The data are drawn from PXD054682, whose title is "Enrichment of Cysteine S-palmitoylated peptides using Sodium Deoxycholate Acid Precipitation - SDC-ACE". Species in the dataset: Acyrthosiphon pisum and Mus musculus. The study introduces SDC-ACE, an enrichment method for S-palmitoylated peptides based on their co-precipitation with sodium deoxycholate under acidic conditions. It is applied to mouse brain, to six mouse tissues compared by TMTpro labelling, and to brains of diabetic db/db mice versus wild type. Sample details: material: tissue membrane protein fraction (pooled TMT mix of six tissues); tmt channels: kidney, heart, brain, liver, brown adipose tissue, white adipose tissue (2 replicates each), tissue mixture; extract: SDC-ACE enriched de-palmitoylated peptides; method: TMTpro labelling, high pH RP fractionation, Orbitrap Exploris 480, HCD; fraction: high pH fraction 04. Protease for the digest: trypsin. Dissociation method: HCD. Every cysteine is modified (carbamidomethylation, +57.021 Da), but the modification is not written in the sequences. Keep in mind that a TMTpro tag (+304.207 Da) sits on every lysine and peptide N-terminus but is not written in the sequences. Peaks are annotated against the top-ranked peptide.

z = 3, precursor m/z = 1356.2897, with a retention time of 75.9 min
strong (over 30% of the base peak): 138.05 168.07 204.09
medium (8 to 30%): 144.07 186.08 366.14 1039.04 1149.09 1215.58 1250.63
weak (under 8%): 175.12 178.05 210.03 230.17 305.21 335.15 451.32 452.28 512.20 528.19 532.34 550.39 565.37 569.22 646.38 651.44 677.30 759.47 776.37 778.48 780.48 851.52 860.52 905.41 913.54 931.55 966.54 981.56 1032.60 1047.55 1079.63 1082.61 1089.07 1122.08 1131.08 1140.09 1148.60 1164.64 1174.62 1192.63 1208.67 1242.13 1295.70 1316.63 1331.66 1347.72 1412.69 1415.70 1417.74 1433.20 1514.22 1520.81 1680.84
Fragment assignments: 138.05 = oxonium HexNAc fragment, 144.07 = oxonium HexNAc fragment, 168.07 = oxonium HexNAc-2H2O, 175.12 = y(1), 186.08 = oxonium HexNAc-H2O, 204.09 = oxonium HexNAc, 305.21 = tag ion, 335.15 = y(2), 366.14 = oxonium HexHexNAc, 452.28 = b(1), 512.20 = oxonium HexHexNAcFuc, 528.19 = oxonium Hex2HexNAc, 565.37 = b(2), 677.30 = y(5), 776.37 = y(6), 778.48 = b(4), 905.41 = y(7), 1047.55 = Y0++, 1149.09 = Y1++, 1215.58 = y(10), 1250.63 = Y2++, 1316.63 = y(11), 1331.66 = Y3++, 1412.69 = Y4++, 1415.70 = y(12)
Interpretation: FLNVTPNVEVNVECR with an N-glycan of about 1972 Da, composition not settled, taking the precursor as the M+1 isotope peak
How sure: 0.90
Also possible: none
Observed mass: 4065.847 Da